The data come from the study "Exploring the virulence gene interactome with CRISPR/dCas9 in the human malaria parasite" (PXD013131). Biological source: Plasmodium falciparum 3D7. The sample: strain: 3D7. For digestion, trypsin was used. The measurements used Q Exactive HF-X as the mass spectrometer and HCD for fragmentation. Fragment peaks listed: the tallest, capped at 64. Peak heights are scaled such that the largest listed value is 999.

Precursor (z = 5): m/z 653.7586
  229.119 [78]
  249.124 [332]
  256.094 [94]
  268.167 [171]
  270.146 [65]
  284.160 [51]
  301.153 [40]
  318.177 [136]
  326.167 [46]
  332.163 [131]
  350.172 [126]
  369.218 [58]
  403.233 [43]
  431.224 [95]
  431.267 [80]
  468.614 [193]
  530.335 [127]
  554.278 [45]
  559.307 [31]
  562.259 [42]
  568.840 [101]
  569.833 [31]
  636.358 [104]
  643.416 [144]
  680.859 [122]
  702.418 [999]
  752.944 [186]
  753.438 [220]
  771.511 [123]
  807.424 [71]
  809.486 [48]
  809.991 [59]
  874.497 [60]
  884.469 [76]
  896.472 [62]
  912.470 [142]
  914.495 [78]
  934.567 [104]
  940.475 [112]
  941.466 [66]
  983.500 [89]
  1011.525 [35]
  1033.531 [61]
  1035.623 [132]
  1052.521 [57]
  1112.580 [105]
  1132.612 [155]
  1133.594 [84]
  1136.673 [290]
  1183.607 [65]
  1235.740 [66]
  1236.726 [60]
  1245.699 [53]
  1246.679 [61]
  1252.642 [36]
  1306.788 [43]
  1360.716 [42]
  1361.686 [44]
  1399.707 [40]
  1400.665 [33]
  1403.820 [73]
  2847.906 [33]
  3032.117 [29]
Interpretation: TFTVTEKPEVIDASELTPAVTTYKLVINGK
Certainty: 99%
Share of listed intensity explained: 64%
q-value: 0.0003
Taxon: Streptococcus sp.
Precursor neutral mass: 3263.757 Da
Order taken from the database: T1-F2, V4-K7, P8-E9, V10-D12, A13-E15, N28-K30
Peak annotations: 318.177 (y3), 431.267 (y4), 530.335 (y5), 643.416 (y6), 771.511 (y7), 934.567 (y8), 1035.623 (y9), 1136.673 (y10), 568.840 (y10 2+), 1235.740 (y11), 1306.788 (y12), 1403.820 (y13), 702.418 (y13 2+), 468.614 (y13 3+), 752.944 (y14 2+), 809.486 (y15 2+), 249.124 (b2), 350.172 (b3), 807.424 (b7), 1033.531 (b9), 1360.716 (b12), 680.859 (b12 2+), 301.153 (y3-NH3), 332.163 (b3-H2O), 431.224 (b4-H2O), 229.119 (int. EV), 268.167 (int. PAV), 270.146 (int. TPA), 809.991 (y15 2+ M+1)